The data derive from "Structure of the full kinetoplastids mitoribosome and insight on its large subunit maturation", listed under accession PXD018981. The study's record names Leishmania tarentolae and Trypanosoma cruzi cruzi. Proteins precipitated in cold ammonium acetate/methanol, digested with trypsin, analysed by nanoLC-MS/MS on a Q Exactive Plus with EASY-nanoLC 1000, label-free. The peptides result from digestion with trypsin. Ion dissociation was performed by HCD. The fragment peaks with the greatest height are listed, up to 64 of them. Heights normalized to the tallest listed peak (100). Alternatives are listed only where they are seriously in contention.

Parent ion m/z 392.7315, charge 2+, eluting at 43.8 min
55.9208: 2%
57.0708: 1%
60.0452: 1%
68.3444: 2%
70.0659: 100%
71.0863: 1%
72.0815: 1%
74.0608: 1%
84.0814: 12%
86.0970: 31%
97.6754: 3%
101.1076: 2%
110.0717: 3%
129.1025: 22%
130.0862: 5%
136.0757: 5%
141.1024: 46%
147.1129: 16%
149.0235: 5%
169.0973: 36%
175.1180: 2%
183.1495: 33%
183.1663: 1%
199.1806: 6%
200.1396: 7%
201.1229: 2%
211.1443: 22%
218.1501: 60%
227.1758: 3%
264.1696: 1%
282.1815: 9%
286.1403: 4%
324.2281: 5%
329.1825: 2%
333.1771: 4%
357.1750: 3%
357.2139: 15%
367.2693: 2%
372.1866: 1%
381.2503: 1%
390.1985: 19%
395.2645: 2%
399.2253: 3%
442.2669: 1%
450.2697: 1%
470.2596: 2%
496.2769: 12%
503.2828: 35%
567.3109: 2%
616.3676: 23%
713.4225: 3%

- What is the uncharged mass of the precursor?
  Using (m/z − 1.00728) × 2, the mass is 783.448 Da.

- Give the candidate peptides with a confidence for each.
  #1 APLLGDAK - almost certain, 99%

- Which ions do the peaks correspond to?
  y1+ 147.1129, y2+ 218.1501, y3+ 333.1771, y4+ 390.1985, y5+ 503.2828, y6+ 616.3676, y7+ 713.4225, y7++ 357.2139, b2+ 169.0973, b3+ 282.1815, b4+ 395.2645, b6+ 567.3109, y1-H2O+ 129.1025, y1-NH3+ 130.0862, y2-H2O+ 200.1396, y2-NH3+ 201.1229, y4-H2O+ 372.1866, b3-H2O+ 264.1696, a2+ 141.1024, a4+ 367.2693, internal-PL-CO 183.1495, internal-LL-CO 199.1806, internal-PL 211.1443, internal-LL 227.1758, internal-LGD 286.1403, internal-PLL 324.2281, internal-LGDA 357.1750, internal-PLLG 381.2503, internal-LLGD 399.2253, internal-PLLGD 496.2769, imm(P) 70.0659, imm(K-NH3) 84.0814, imm(L/I) 86.0970, imm(K) 101.1076

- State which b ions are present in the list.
  b2, b3, b4 and b6.

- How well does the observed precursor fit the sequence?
  The calculated m/z equals 392.7318; accordingly, the error equals -0.8 ppm.